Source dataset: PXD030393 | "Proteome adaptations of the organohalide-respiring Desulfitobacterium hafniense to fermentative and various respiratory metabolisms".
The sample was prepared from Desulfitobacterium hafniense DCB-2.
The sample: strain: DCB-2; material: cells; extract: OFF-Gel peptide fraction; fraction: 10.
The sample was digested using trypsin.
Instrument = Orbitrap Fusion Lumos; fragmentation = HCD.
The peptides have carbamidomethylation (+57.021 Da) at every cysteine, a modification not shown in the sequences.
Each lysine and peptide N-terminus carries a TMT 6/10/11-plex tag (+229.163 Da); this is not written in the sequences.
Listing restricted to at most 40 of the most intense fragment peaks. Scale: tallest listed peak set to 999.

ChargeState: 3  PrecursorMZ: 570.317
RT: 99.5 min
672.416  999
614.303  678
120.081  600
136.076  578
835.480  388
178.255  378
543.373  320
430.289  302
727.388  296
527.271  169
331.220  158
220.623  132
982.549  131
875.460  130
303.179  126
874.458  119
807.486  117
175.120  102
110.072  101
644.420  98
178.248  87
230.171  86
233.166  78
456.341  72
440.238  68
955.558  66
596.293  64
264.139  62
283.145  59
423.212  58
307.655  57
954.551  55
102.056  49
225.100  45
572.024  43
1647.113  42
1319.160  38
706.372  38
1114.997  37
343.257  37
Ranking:
1. TVLEYFISSHGAR [99%]
Modified residues: only the fixed ones
Bonds covered: 11 of 12
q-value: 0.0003
From protein: DNA-directed RNA polymerase subunit beta' (rpoC, Q250N9)
Position in protein: 734-746
Species: Desulfitobacterium hafniense
Observed mass: 1707.929 Da
Residues whose order the peaks leave open: G11-A12
Marked peaks: 175.120 (y1), 303.179 (y3), 440.238 (y4), 220.623 (y4²⁺), 527.271 (y5), 264.139 (y5²⁺), 614.303 (y6), 307.655 (y6²⁺), 727.388 (y7), 874.458 (y8), 331.220 (b1), 430.289 (b2), 543.373 (b3), 672.416 (b4), 835.480 (b5), 982.549 (b6), 423.212 (y4-NH3), 596.293 (y6-H2O), 644.420 (a4), 807.486 (a5), 954.551 (a6), 225.100 (internal-SH), 102.056 (imm. E), 110.072 (imm. H), 120.081 (imm. F), 136.076 (imm. Y), 230.171 (cleaved tag), 875.460 (y8 iso1), 955.558 (a6 iso1)